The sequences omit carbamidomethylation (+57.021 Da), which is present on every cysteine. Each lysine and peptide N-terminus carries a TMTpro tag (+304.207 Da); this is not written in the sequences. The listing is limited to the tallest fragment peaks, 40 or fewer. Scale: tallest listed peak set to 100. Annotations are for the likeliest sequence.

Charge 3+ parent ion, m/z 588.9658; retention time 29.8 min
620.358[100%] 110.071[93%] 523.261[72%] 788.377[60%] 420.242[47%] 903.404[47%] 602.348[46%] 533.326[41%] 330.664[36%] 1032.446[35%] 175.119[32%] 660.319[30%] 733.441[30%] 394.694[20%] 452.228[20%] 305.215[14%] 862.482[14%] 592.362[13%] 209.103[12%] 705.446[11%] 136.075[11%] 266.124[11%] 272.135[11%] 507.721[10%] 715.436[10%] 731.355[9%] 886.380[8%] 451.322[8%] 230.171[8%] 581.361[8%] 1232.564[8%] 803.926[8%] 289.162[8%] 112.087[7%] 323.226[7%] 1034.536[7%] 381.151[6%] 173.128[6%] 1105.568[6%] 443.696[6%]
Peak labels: 620.358 b3+, 110.071 Imm-H, 523.261 y4+, 788.377 y7+, 420.242 b1+, 903.404 y8+, 602.348 b3-H2O+, 533.326 b2+, 330.664 y5++, 1032.446 y9+, 175.119 y1+, 660.319 y5+, 733.441 b4+, 394.694 y7++, 452.228 y3+, 305.215 whole tag, 862.482 b5+, 592.362 a3+, 209.103 int(AH), 705.446 a4+, 136.075 Imm-Y, 266.124 int(GAH), 272.135 y2-NH3+, 507.721 y9-H2O++, 715.436 b4-H2O+, 731.355 y6+, 886.380 y8-NH3+, 1232.564 y11+, 289.162 y2+, 112.087 Imm-R-NH3, 1034.536 b7+, 381.151 int(N[Deamidated]GAH), 1105.568 b8+, 443.696 y8-NH3++
Candidate: DLSLEN[Deamidated]GAHAYNR - 99%
Modifications: deamidation on N6 | Calculated monoisotopic mass: 1763.8763 Da | Matched intensity: 95% | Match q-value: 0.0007 | Protein: DNA (cytosine-5)-methyltransferase 1 (DNMT1, P26358) | Residues: 89-101 | Taxon: Homo sapiens | Residues the ladder does not order: none

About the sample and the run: Sample species: Homo sapiens. Sample details: material: cells. Enzymatic digestion was performed using trypsin. Fragmentation mode: HCD.